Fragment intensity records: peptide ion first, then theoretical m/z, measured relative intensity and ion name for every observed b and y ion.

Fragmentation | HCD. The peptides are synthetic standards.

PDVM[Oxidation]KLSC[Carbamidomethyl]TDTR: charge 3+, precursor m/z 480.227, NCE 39
<peaks>
175.119:45.6 "y1"
213.087:25.9 "b2"
276.167:100.0 "y2"
312.155:10.6 "b3"
391.194:5.7 "y3"
459.191:6.0 "b4"
490.745:5.8 "y8^2"
492.241:12.7 "y4"
587.286:3.0 "b5"
652.272:13.6 "y5"
739.304:43.2 "y6"
852.388:29.9 "y7"
980.483:10.0 "y8"
</peaks>

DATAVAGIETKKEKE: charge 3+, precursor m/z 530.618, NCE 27
<peaks>
148.060:2.3 "y1"
187.071:27.3 "b2"
276.155:2.4 "y2"
288.119:16.3 "b3"
359.156:7.5 "b4"
381.721:2.8 "y6^2"
405.198:1.0 "y3"
446.243:1.5 "y7^2"
458.225:3.3 "b5"
502.785:1.8 "y8^2"
529.262:1.3 "b6"
531.295:30.3 "y9^2"
533.293:1.6 "y4"
566.814:64.4 "y10^2"
616.348:79.0 "y11^2"
651.867:78.6 "y12^2"
661.388:0.8 "y5"
702.391:100.0 "y13^2"
721.896:0.7 "b14^2"
737.909:1.0 "y14^2"
762.436:2.6 "y6"
891.478:3.1 "y7"
1004.562:0.6 "y8"
1061.584:1.7 "y9"
1132.621:1.8 "y10"
</peaks>

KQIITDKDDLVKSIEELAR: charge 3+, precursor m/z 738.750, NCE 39
<peaks>
175.119:81.1 "y1"
246.156:11.0 "y2"
257.161:14.6 "b2"
359.240:22.0 "y3"
370.245:17.5 "b3"
473.272:4.3 "y8^2"
483.329:6.7 "b4"
488.283:30.9 "y4"
529.280:6.0 "b9^2"
617.325:22.5 "y5"
699.404:5.4 "b6"
730.409:29.9 "y6"
758.422:8.7 "y13^2"
815.936:5.5 "y14^2"
817.441:100.0 "y7"
866.460:8.1 "y15^2"
923.002:6.9 "y16^2"
928.504:6.9 "b16^2"
945.536:80.8 "y8"
1044.605:26.8 "y9"
1057.552:4.0 "b9"
1157.689:12.3 "y10"
1272.716:7.9 "y11"
1387.743:9.8 "y12"
</peaks>

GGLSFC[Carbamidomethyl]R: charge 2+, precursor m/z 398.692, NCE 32
<peaks>
115.050:4.0 "b2"
175.119:21.6 "y1"
228.134:4.5 "b3"
285.129:0.6 "y4^2"
315.166:2.1 "b4"
335.150:13.6 "y2"
462.235:1.4 "b5"
482.218:30.2 "y3"
569.250:100.0 "y4"
682.334:5.7 "y5"
</peaks>

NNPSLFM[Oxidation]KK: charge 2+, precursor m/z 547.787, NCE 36
<peaks>
147.113:16.7 "y1"
229.093:62.2 "b2"
275.208:18.1 "y2"
326.146:7.0 "b3"
385.217:2.5 "y6^2"
422.243:20.4 "y3"
433.744:69.2 "y7^2"
490.765:2.0 "y8^2"
569.312:37.1 "y4"
682.396:29.1 "y5"
769.428:45.4 "y6"
866.480:100.0 "y7"
</peaks>

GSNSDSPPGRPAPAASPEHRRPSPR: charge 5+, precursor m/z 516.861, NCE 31
<peaks>
145.061:17.4 "b2"
259.104:3.6 "b3"
302.511:7.8 "y7^3"
346.136:5.0 "b4"
453.262:8.1 "y7^2"
486.596:19.6 "y13^3"
542.625:14.8 "y15^3"
613.666:6.5 "y17^3"
646.017:100.0 "y18^3"
678.368:71.6 "y19^3"
707.379:38.0 "y20^3"
729.390:8.1 "y13^2"
745.721:19.1 "y21^3"
774.732:10.2 "y22^3"
813.435:5.9 "y15^2"
</peaks>

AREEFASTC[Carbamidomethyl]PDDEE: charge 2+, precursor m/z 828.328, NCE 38
<peaks>
148.060:37.9 "y1"
228.146:19.2 "b2"
277.103:6.0 "y2"
357.188:12.2 "b3"
486.231:60.2 "b4"
604.210:100.0 "y5"
633.299:47.1 "b5"
704.336:74.0 "b6"
764.240:6.4 "y6"
791.368:39.2 "b7"
892.416:46.3 "b8"
1052.447:69.1 "b9"
1264.526:23.9 "b11"
1379.553:27.0 "b12"
</peaks>

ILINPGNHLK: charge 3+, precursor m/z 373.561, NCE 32
<peaks>
147.113:55.6 "y1"
227.175:51.1 "b2"
260.197:10.6 "y2"
284.664:2.2 "y5^2"
333.190:54.9 "y6^2"
390.212:6.0 "y7^2"
397.256:14.9 "y3"
454.302:2.8 "b4"
511.299:10.0 "y4"
568.320:27.0 "y5"
665.373:100.0 "y6"
779.416:26.7 "y7"
892.500:3.2 "y8"
</peaks>

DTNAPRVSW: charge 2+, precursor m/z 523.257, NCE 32
<peaks>
205.097:11.9 "y1"
217.082:13.1 "b2"
292.129:8.0 "y2"
322.679:2.9 "y5^2"
331.125:12.7 "b3"
358.198:0.5 "y6^2"
377.696:0.2 "b7^2"
391.198:0.6 "y3"
402.162:5.9 "b4"
415.219:0.4 "y7^2"
547.299:4.1 "y4"
644.352:100.0 "y5"
655.316:2.7 "b6"
715.389:31.3 "y6"
754.384:2.5 "b7"
829.432:44.2 "y7"
841.416:6.1 "b8"
</peaks>

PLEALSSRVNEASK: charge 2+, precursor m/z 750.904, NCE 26
<peaks>
147.113:37.9 "y1"
211.144:60.8 "b2"
234.145:92.9 "y2"
305.182:64.4 "y3"
340.187:62.1 "b3"
411.224:69.5 "b4"
434.225:6.7 "y4"
524.308:37.8 "b5"
548.267:11.3 "y5"
581.315:36.1 "y11^2"
598.817:30.4 "b11^2"
611.340:11.4 "b6"
634.336:59.1 "b12^2"
645.836:88.4 "y12^2"
647.336:6.7 "y6"
677.852:47.7 "b13^2"
702.378:44.1 "y13^2"
803.437:8.7 "y7"
854.473:24.0 "b8"
890.469:33.8 "y8"
953.541:20.8 "b9"
977.501:100.0 "y9"
1067.584:9.2 "b10"
1090.585:47.0 "y10"
1161.622:50.9 "y11"
1196.627:70.5 "b11"
1267.664:61.5 "b12"
1290.665:60.3 "y12"
1354.696:41.9 "b13"
</peaks>

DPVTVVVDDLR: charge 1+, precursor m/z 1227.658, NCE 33
<peaks>
175.119:10.5 "y1"
213.087:0.8 "b2"
288.203:59.1 "y2"
312.155:3.1 "b3"
403.230:19.4 "y3"
413.203:5.0 "b4"
512.271:3.9 "b5"
518.257:2.3 "y4"
611.340:5.5 "b6"
617.325:1.3 "y5"
710.408:1.6 "b7"
716.394:1.5 "y6"
815.462:1.2 "y7"
825.435:1.4 "b8"
916.510:1.4 "y8"
940.462:0.8 "b9"
1015.578:1.4 "y9"
1112.631:100.0 "y10"
</peaks>

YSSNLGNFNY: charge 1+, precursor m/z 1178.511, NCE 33
<peaks>
182.081:7.6 "y1"
251.103:76.7 "b2"
296.124:69.7 "y2"
338.135:7.6 "b3"
443.193:33.3 "y3"
452.178:100.0 "b4"
557.235:16.3 "y4"
565.262:97.7 "b5"
614.257:16.3 "y5"
622.283:35.9 "b6"
727.341:14.7 "y6"
736.326:37.3 "b7"
883.394:41.6 "b8"
997.437:9.1 "b9"
</peaks>

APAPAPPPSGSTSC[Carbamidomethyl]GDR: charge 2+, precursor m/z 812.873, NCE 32
<peaks>
169.097:17.2 "b2"
175.119:2.5 "y1"
240.134:14.2 "b3"
337.187:12.5 "b4"
347.167:0.4 "y3"
408.224:12.6 "b5"
505.277:1.9 "b6"
507.198:0.5 "y4"
512.212:8.6 "y10^2"
560.738:36.8 "y11^2"
594.230:0.8 "y5"
602.330:0.4 "b7"
609.264:100.0 "y12^2"
644.783:1.6 "y13^2"
693.309:5.7 "y14^2"
695.278:0.7 "y6"
728.828:2.0 "y15^2"
777.354:1.3 "y16^2"
782.310:0.6 "y7"
786.414:0.2 "b9"
839.331:1.8 "y8"
926.363:1.8 "y9"
1023.416:12.1 "y10"
1118.548:0.5 "b13"
1120.469:17.2 "y11"
1217.521:33.3 "y12"
1288.559:4.4 "y13"
1385.611:5.9 "y14"
1450.627:0.2 "b16"
1456.649:4.2 "y15"
</peaks>

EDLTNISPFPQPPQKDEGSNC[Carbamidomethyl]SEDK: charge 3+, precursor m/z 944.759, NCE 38
<peaks>
147.113:20.5 "y1"
245.077:75.9 "b2"
262.140:31.0 "y2"
358.161:23.2 "b3"
391.182:8.7 "y3"
478.214:23.6 "y4"
573.251:10.0 "b5"
638.245:17.1 "y5"
747.312:19.8 "y13^2"
752.288:10.3 "y6"
795.839:100.0 "y14^2"
896.341:26.7 "y8"
908.394:7.4 "y16^2"
1025.384:35.2 "y9"
1140.411:26.9 "y10"
1268.506:8.5 "y11"
1493.617:24.6 "y13"
1590.670:45.3 "y14"
</peaks>